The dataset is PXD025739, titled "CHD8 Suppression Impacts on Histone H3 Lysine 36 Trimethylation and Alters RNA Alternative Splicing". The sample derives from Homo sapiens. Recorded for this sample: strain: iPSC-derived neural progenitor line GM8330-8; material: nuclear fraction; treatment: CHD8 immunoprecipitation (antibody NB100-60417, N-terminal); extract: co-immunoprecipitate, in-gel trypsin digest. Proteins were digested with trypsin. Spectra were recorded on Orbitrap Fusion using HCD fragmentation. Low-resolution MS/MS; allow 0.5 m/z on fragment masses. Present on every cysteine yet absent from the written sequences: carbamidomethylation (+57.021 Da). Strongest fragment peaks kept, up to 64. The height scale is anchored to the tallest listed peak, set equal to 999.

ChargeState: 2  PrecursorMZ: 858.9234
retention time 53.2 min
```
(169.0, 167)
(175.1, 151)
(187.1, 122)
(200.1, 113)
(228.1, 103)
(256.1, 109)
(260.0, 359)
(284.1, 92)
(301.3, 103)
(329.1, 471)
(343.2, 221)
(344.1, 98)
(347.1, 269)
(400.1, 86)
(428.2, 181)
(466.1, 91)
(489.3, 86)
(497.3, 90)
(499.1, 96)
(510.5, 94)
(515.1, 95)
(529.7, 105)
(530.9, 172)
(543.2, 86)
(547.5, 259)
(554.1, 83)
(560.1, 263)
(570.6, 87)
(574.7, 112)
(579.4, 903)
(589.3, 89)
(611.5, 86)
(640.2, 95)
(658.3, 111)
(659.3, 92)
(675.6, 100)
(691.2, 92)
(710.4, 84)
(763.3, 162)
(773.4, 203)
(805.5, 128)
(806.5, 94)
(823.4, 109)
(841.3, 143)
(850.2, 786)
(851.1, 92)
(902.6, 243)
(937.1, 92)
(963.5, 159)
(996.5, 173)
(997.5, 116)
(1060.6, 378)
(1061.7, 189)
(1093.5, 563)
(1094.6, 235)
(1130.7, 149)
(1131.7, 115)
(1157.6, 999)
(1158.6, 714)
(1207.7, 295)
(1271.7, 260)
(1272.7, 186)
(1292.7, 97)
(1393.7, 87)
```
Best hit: VCSVNPPSAIEM(+15.99)QLR (confident)
Theoretical neutral mass: 1715.8335 Da; Mass error: -0.7 ppm; Share of listed intensity explained: 55%; Cleavages seen: 9 of 14; From protein: Protein ITPRID2 (ITPRID2, P28290); Protein positions: 900-914; Species: Homo sapiens; Precursor neutral mass: 1715.832 Da
Fragment matches: 175.1 [y1] | 260.0 [b2] | 329.1 [b3-H2O] | 347.1 [b3] | 428.2 [b4-H2O] | 530.9 [y9++] | 543.2 [b5-NH3] | 560.1 [b5] | 579.4 [y10++] | 640.2 [b6-NH3] | 805.5 [y6] | 823.4 [b8-H2O] | 841.3 [b8] | 850.2 [prec-H2O++] | 963.5 [y8] | 1060.6 [y9] | 1061.7 [y9 M+1] | 1157.6 [y10] | 1158.6 [y10 M+1] | 1271.7 [y11] | 1272.7 [y11 M+1]